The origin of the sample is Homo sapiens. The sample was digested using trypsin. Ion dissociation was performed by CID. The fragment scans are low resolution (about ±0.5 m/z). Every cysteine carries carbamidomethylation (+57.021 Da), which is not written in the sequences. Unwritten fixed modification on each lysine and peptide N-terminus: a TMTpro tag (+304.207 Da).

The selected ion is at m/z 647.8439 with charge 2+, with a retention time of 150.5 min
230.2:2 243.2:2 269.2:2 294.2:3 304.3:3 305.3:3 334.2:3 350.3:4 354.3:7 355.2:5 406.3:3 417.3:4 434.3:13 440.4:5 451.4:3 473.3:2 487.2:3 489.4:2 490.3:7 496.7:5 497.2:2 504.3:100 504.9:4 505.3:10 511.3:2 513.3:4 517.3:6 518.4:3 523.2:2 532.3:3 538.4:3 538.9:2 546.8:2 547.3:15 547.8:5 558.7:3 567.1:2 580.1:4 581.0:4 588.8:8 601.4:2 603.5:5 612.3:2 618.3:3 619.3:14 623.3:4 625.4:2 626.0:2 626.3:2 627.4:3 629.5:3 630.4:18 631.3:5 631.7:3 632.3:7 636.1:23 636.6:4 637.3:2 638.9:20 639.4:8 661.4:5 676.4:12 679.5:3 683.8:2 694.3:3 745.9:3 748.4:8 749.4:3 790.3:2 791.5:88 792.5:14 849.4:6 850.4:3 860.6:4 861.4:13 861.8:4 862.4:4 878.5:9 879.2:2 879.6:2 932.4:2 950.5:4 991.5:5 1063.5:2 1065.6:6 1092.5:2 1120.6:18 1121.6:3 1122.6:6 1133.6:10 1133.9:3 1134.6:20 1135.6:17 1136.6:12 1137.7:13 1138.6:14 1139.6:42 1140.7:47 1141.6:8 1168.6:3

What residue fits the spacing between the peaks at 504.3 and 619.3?
That is a gap of 115.0, so it matches aspartate (D) (residue mass 115.0).

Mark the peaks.
  304.3 y2 +ER
  417.3 y3 +L
  504.3 y4 +S
  619.3 y5 +D
  748.4 y6 +E
  861.4 y7 +L
  434.3 b1 +E
  547.3 b2 +L
  676.4 b3 +E
  791.5 b4 +D
  878.5 b5 +S
  991.5 b6 +L
  1120.6 b7 +E
  601.4 y5-H2O
  406.3 a1
  638.9 precursor-H2O++
  749.4 y6 M+1
  792.5 b4 M+1
  1121.6 b7 M+1

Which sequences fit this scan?
ELEDSLER (near certain, 99%)